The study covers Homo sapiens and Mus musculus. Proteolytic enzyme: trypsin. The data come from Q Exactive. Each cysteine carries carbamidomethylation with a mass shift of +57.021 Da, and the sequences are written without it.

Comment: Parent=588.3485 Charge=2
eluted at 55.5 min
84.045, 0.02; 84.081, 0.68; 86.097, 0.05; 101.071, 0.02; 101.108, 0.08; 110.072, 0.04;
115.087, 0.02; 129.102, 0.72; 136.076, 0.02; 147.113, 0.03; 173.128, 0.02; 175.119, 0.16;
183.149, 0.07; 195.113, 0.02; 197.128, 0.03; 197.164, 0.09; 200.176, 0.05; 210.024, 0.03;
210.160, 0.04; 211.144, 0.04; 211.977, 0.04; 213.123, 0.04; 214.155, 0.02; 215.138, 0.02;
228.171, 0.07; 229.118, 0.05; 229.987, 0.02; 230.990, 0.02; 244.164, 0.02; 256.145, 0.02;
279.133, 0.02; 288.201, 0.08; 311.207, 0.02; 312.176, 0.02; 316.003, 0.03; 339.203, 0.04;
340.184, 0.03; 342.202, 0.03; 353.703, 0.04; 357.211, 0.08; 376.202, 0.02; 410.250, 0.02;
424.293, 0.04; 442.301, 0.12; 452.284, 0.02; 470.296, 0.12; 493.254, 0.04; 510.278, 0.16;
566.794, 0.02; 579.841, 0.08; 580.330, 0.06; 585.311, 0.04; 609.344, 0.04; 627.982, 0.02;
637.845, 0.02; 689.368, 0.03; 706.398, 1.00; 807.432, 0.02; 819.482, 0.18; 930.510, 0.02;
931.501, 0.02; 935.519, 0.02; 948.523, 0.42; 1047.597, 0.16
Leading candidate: KVELPVPTHR
Confidence: firm
Next best: none
Elemental formula: C53H90N16O14 | Precursor error: +0.2 ppm | Share of listed intensity explained: 69% | Backbone bonds with an ion: 8 of 9 | Protein's organism: Homo sapiens | Order taken from the database: P7-T8
Matched peaks: 84.045: immonium E-H2O, 84.081: immonium K-NH3, 86.097: immonium L/I, 101.108: a_1, 110.072: immonium H, 175.119: y_1, 197.128: PV internal, 200.176: a_2, 210.160: b_2-H2O, 211.144: b_2-NH3, 228.171: b_2, 229.118: VE internal, 312.176: y_2, 339.203: b_3-H2O, 340.184: b_3-NH3, 342.202: VEL internal, 353.703: y_6^2, 357.211: b_3, 410.250: y_7^2, 442.301: a_4, 452.284: b_4-H2O, 470.296: b_4, 493.254: y_4-NH3, 510.278: y_4, 609.344: y_5, 689.368: y_6-NH3, 706.398: y_6, 819.482: y_7, 930.510: y_8-H2O, 931.501: y_8-NH3, 948.523: y_8, 1047.597: y_9